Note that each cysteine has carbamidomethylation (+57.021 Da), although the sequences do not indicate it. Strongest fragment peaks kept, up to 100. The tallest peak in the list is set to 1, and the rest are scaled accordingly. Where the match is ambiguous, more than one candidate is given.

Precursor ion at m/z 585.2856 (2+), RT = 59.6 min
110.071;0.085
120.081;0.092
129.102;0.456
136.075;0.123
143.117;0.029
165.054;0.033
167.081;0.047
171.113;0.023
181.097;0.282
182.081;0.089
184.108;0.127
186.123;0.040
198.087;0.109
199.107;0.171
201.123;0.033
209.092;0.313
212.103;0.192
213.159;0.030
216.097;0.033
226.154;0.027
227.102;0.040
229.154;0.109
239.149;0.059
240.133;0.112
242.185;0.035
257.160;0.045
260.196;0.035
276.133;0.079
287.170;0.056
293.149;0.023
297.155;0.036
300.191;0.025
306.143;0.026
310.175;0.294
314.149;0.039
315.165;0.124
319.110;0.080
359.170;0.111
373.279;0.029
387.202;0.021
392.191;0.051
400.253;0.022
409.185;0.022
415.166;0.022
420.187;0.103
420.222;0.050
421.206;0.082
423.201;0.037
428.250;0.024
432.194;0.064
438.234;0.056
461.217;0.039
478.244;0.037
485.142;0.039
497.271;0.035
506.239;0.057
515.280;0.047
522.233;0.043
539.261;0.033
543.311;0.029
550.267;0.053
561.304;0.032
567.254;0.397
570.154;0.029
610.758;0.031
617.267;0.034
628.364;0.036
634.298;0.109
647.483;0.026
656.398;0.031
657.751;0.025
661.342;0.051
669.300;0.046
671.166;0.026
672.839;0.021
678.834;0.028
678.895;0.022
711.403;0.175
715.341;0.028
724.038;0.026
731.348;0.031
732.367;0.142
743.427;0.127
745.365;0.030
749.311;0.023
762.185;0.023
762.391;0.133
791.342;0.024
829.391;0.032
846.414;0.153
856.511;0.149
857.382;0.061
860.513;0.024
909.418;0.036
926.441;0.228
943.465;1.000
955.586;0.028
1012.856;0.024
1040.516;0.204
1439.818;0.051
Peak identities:
| m/z | ion |
|---|---|
| 182.081 | y1 +Y |
| 310.175 | y2 +K |
| 438.234 | y3 +Q |
| 732.367 | y5 +FF |
| 846.414 | y6 +N |
| 943.465 | y7 +P |
| 1040.516 | y8 +P |
| 227.102 | b2 +EP |
| 293.149 | y2-NH3 |
| 420.222 | y3-H2O |
| 421.206 | y3-NH3 |
| 715.341 | y5-NH3 |
| 829.391 | y6-NH3 |
| 926.441 | y7-NH3 |
| 209.092 | b2-H2O |
| 306.143 | b3-H2O |
| 420.187 | b4-H2O |
| 567.254 | b5-H2O |
| 199.107 | a2 |
| 184.108 | int. PN-CO |
| 212.103 | int. PN |
| 257.160 | int. QK |
| 276.133 | int. FQ |
| 359.170 | int. PNF |
| 409.185 | int. NFF |
| 423.201 | int. FFQ |
| 506.239 | int. PNFF |
| 634.298 | int. PNFFQ |
| 731.348 | int. PPNFFQ |
| 762.391 | int. PNFFQK |
| 120.081 | Imm-F |
| 136.075 | Imm-Y |
Peptide: EPPNFFQKY
Certainty: 0.99
Modified residues: none
Theoretical neutral mass: 1168.5553 Da
Explained intensity: 55%
Backbone bonds with an ion: 7 of 8
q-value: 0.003
Protein: Poly(A) polymerase gamma (PAPOLG, Q9BWT3)
Location: 362-370
Precursor neutral mass: 1168.557 Da
Order not fixed by the main ion series: none

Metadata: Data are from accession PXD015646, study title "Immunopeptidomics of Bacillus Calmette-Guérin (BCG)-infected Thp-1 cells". The sample: organism: Homo sapiens infected with Mycobacterium bovis BCG; strain: THP-1; material: macrophage-like cells (PMA-differentiated); treatment: infection with BCG-GFP; extract: HLA class I-bound peptides (W6/32 immunoprecipitation); fraction: pooled even HPLC fractions. Was there a digestion step? No, the peptides were measured without protease treatment. MS instrument: Orbitrap Fusion Lumos.